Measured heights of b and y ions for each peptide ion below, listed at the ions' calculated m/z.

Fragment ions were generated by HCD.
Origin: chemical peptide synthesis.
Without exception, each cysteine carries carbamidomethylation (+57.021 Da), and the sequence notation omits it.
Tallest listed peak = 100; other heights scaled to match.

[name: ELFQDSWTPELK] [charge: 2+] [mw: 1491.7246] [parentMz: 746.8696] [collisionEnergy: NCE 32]
m/z, INTENSITY, label
147.113, 8.0, y1
243.134, 36.0, b2
260.197, 25.0, y2
390.202, 3.0, b3
486.292, 100.0, y4
587.340, 26.0, y5
625.806, 1.0, y10(2+)
773.419, 11.0, y6
860.451, 23.0, y7
975.478, 40.0, y8
1103.537, 15.0, y9
1250.605, 12.0, y10

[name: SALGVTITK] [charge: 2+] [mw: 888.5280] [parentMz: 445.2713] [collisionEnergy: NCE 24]
m/z, INTENSITY, label
147.113, 3.0, y1
159.076, 57.0, b2
248.160, 6.0, y2
272.160, 17.0, b3
329.182, 5.0, b4
361.245, 3.0, y3
366.237, 64.0, y7(2+)
401.755, 3.0, y8(2+)
428.250, 3.0, b5
462.292, 16.0, y4
561.361, 13.0, y5
618.382, 100.0, y6
731.466, 74.0, y7
802.503, 2.0, y8

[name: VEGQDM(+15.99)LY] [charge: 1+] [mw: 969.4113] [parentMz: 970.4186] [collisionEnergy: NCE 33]
m/z, INTENSITY, label
229.118, 100.0, b2
286.140, 20.0, b3
295.165, 35.0, y2
414.198, 33.0, b4
442.201, 46.0, y3
529.225, 54.0, b5
557.228, 14.0, y4
676.261, 39.0, b6
742.308, 17.0, y6
789.345, 29.0, b7

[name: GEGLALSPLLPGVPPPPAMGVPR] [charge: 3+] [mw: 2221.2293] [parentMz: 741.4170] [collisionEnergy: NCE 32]
m/z, INTENSITY, label
175.119, 3.0, y1
187.071, 2.0, b2
244.093, 4.0, b3
272.172, 2.0, y2
357.177, 1.0, b4
364.200, 7.0, y7(2+)
412.726, 49.0, y8(2+)
428.214, 2.0, b5
428.262, 2.0, y4
461.252, 44.0, y9(2+)
509.779, 100.0, y10(2+)
541.298, 3.0, b6
559.302, 3.0, y5
628.330, 4.0, b7
630.339, 2.0, y6
727.392, 16.0, y7
824.445, 35.0, y8
838.467, 4.0, b9
921.497, 23.0, y9
933.537, 4.0, y19(2+)
951.551, 10.0, b10
1018.550, 47.0, y10
1105.625, 5.0, b12
1117.619, 2.0, y11
1204.694, 9.0, b13
1271.693, 6.0, y13

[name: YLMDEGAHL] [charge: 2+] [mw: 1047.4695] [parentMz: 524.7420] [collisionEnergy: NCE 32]
m/z, INTENSITY, label
132.102, 8.0, y1
269.161, 70.0, y2
277.155, 36.0, b2
340.198, 7.0, y3
397.219, 16.0, y4
526.262, 26.0, y5
641.289, 31.0, y6
772.329, 100.0, y7
885.413, 21.0, y8

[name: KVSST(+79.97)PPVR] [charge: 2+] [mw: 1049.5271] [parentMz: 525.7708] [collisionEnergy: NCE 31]
m/z, INTENSITY, label
175.119, 5.0, y1
228.171, 8.0, b2
315.203, 3.0, b3
371.240, 2.0, y3
402.235, 1.0, b4
468.293, 100.0, y4
583.249, 3.0, b5
736.339, 4.0, y6
823.371, 43.0, y7
922.439, 16.0, y8

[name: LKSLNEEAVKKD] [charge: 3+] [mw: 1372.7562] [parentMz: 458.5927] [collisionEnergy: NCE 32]
m/z, INTENSITY, label
134.045, 30.0, y1
242.186, 29.0, b2
245.155, 6.0, y4(2+)
262.140, 63.0, y2
280.674, 16.0, y5(2+)
329.218, 7.0, b3
343.198, 8.0, b6(2+)
345.195, 4.0, y6(2+)
390.235, 62.0, y3
409.716, 5.0, y7(2+)
442.302, 4.0, b4
466.738, 34.0, y8(2+)
489.303, 25.0, y4
523.280, 16.0, y9(2+)
556.345, 15.0, b5
560.340, 51.0, y5
566.796, 100.0, y10(2+)
630.843, 47.0, y11(2+)
689.383, 29.0, y6
814.430, 5.0, b7
818.425, 16.0, y7
932.468, 38.0, y8
1132.584, 5.0, y10

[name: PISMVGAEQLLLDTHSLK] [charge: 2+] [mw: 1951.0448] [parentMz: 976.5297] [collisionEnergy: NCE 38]
m/z, INTENSITY, label
147.113, 11.0, y1
211.144, 41.0, b2
260.197, 4.0, y2
298.176, 100.0, b3
347.229, 21.0, y3
429.217, 33.0, b4
484.288, 25.0, y4
528.285, 7.0, b5
584.340, 2.0, y10(2+)
585.336, 45.0, y5
700.362, 25.0, y6
762.425, 6.0, y14(2+)
785.386, 3.0, b8
813.446, 24.0, y7
926.531, 18.0, y8
1039.615, 11.0, y9
1167.673, 6.0, y10
1296.716, 10.0, y11
1367.753, 7.0, y12
1424.774, 21.0, y13
1523.843, 3.0, y14

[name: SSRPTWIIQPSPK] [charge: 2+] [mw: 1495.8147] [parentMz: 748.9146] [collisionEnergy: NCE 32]
m/z, INTENSITY, label
147.113, 11.0, y1
244.166, 100.0, y2
358.180, 2.0, b6(2+)
414.722, 10.0, b7(2+)
428.250, 39.0, y4
471.264, 6.0, b8(2+)
529.273, 2.0, b5
535.293, 4.0, b9(2+)
556.309, 4.0, y5
583.819, 3.0, b10(2+)
669.393, 5.0, y6
715.352, 14.0, b6
782.477, 2.0, y7
828.436, 35.0, b7
941.520, 38.0, b8
968.556, 3.0, y8
1069.579, 81.0, b9
1166.657, 12.0, y10
1253.664, 44.0, b11

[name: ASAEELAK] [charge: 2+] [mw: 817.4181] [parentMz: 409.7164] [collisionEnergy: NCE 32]
m/z, INTENSITY, label
147.113, 49.0, y1
159.076, 65.0, b2
218.150, 50.0, y2
331.234, 34.0, y3
374.198, 8.0, y7(2+)
460.277, 41.0, y4
488.199, 2.0, b5
589.319, 62.0, y5
601.283, 6.0, b6
660.356, 100.0, y6
747.388, 70.0, y7